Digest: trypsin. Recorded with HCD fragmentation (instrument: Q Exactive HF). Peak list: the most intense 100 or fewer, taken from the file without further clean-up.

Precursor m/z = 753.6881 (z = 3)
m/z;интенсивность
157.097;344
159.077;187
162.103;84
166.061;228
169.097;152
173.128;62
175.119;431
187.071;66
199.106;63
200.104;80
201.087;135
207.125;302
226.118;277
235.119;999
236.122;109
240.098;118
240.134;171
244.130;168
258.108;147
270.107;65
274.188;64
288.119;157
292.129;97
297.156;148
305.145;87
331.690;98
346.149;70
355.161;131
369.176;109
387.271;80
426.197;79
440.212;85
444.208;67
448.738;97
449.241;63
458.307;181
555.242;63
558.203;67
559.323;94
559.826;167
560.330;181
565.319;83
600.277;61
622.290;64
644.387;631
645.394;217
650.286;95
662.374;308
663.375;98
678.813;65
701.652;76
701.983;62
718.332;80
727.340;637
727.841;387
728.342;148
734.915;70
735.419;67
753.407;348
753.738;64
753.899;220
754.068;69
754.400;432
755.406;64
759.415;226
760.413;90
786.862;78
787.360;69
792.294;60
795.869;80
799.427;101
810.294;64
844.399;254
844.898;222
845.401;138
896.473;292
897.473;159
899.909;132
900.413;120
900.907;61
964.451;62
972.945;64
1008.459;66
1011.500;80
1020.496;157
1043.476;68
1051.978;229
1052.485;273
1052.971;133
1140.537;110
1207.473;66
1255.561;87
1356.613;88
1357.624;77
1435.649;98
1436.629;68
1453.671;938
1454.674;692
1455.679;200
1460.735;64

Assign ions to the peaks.
175.119 y1+, 274.188 y2+, 387.271 y3+, 458.307 y4+, 644.387 y5+, 759.415 y6+, 896.473 y7+, 448.738 y7++, 1011.500 y8+, 1140.537 y9+, 1255.561 y10+, 1356.613 y11+, 678.813 y11++, 1453.671 y12+, 727.340 y12++, 795.869 y13++, 844.399 y14++, 972.945 y16++, 1008.459 y17++, 1051.978 y18++, 701.652 y18+++, 157.097 b2+, 244.130 b3+, 444.208 b5+, 1435.649 y12-H2O+, 718.332 y12-H2O++, 786.862 y13-H2O++, 899.909 y15-NH3++, 1043.476 y18-NH3++, 226.118 b3-H2O+, 297.156 b4-H2O+, 426.197 b5-H2O+, 555.242 b6-NH3+, 159.077 int(SA), 199.106 int(PT), 201.087 int(AE), 207.125 int(PH-CO), 235.119 int(PH), 240.098 int(EQ-H2O), 258.108 int(EQ), 270.107 int(SAE-H2O), 288.119 int(SAE), 355.161 int(EQP), 558.203 int(PTDED), 236.122 int(PH) iso1, 449.241 y7++ iso1, 645.394 y5+ iso1, 701.983 y18+++ iso1, 727.841 y12++ iso1, 728.342 y12++ iso2, 760.413 y6+ iso1, 787.360 y13-H2O++ iso1, 844.898 y14++ iso1, 845.401 y14++ iso2, 897.473 y7+ iso1, 900.413 y15-NH3++ iso1, 900.907 y15-NH3++ iso2, 1052.485 y18++ iso1, 1357.624 y11+ iso1, 1454.674 y12+ iso1, 1455.679 y12+ iso2

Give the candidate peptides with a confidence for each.
GVSAEQPHPTDEDHDWALVR, very strong